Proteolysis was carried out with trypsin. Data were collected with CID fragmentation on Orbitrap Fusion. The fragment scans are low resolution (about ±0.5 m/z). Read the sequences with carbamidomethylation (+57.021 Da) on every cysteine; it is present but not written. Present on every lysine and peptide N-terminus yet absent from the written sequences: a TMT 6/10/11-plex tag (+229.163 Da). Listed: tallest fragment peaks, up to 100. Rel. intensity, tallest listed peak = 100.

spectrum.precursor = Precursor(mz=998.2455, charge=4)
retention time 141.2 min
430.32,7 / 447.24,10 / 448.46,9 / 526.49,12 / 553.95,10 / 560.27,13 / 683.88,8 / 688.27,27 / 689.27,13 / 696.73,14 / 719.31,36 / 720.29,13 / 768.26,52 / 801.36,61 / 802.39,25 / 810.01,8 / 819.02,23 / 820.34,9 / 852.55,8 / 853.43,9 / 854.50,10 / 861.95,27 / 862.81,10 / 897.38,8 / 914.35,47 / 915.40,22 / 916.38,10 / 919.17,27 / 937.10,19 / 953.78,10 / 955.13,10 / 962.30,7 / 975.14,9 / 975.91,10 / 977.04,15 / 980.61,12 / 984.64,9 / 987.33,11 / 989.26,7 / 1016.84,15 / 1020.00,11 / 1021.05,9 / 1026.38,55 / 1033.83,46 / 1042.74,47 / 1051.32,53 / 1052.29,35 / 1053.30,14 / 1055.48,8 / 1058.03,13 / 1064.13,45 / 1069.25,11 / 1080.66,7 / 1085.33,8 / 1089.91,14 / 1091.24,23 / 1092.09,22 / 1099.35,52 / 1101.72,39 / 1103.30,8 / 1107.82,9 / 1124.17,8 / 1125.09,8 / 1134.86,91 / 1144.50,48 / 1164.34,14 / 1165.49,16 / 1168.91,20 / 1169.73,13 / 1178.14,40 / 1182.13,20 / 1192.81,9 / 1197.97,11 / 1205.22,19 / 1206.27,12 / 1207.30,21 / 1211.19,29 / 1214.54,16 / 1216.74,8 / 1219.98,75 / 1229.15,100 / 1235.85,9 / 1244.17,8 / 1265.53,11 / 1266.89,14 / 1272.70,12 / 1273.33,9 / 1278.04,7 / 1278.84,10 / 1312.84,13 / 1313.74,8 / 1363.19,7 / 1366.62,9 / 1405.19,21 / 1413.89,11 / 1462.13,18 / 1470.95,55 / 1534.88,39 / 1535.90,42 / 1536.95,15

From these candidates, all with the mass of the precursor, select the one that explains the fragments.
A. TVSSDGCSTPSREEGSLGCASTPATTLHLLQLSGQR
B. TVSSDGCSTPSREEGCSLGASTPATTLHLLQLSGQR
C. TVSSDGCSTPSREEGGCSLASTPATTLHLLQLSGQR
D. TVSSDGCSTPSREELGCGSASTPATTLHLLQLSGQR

It is C, TVSSDGCSTPSREEGGCSLASTPATTLHLLQLSGQR. Matched b and y ions by option: 33 for A, 32 for B, 35 for C and 33 for D.

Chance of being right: 0.99
Peak annotations: [(1134.86, "y22++ or b20++"), (801.36, "y7"), (1026.38, "b28+++"), (1051.32, "y9"), (1099.35, "b19++"), (1144.50, "b31+++"), (914.35, "y8"), (1042.74, "b18++"), (1064.13, "b29+++"), (1535.90, "y14 isotope"), (1178.14, "b21++"), (1534.88, "y14"), (1101.72, "b30+++"), (719.31, "b5"), (1052.29, "y9 isotope"), (688.27, "y6"), (861.95, "b14++ or y16++"), (802.39, "y7 isotope"), (915.40, "y8 isotope"), (689.27, "y6 isotope"), (720.29, "b5 isotope"), (1312.84, "b24++"), (560.27, "y5"), (1265.53, "y11"), (1413.89, "b26++"), (447.24, "y4"), (1366.62, "y12"), (683.88, "y12++"), (1363.19, "b25++"), (430.32, "b2")]